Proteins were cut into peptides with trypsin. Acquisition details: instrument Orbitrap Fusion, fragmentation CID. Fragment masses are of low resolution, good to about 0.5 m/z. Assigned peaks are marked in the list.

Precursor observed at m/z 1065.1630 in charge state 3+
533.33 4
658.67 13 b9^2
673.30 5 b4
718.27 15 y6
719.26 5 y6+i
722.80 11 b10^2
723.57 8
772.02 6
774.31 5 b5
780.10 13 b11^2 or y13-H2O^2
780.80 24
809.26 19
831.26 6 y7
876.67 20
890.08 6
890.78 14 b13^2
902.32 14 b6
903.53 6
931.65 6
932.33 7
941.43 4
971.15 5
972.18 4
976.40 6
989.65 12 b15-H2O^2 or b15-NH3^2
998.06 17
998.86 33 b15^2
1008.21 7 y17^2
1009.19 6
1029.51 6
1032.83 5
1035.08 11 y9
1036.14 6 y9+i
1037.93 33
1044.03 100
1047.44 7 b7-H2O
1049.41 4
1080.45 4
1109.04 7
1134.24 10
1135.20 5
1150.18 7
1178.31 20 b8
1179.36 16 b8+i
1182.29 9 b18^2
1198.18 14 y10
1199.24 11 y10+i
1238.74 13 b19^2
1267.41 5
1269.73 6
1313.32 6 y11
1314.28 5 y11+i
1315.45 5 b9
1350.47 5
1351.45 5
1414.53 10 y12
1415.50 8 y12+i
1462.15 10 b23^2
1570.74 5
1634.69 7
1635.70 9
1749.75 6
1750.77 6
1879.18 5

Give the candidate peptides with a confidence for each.
(+229.16)-TTQLTQYLHEDGYTDYGM(+15.99)IGC(+57.02)TQPR
Certainty: 99%

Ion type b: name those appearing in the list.
b4, b5, b6, b8, b9, b10, b13, b15, b18, b19 and b23.